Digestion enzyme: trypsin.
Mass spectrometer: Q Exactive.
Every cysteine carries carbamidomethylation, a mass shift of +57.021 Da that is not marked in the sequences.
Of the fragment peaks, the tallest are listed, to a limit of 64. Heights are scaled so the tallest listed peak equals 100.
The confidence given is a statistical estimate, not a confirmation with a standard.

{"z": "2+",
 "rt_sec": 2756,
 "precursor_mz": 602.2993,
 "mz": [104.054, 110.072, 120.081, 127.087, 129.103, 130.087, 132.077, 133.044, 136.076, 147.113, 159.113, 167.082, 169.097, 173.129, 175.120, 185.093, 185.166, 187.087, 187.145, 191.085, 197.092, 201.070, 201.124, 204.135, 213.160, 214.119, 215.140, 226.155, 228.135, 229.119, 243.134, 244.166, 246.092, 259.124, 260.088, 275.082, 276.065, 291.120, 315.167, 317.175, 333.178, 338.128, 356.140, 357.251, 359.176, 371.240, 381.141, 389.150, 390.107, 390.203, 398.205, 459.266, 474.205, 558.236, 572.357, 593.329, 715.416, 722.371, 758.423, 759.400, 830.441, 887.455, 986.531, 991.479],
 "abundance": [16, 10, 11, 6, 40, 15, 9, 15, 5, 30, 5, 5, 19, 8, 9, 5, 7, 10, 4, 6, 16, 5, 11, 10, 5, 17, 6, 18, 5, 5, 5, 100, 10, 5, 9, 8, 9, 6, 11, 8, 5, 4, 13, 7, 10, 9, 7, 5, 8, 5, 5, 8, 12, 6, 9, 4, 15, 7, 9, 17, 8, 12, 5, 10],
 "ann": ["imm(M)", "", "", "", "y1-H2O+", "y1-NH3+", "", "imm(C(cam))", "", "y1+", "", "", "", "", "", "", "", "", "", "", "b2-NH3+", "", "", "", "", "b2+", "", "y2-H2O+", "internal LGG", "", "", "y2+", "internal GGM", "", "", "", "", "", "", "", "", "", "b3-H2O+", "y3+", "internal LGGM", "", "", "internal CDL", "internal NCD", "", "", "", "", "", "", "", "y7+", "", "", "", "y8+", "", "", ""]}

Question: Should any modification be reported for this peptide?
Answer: Negative.

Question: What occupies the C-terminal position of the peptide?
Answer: K = lysine.

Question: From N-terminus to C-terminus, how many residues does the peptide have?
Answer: Number of residues: 11.

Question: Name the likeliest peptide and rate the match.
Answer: VNCDLGGMIPK [99%]

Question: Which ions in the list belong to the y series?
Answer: y1, y2, y3, y7 and y8.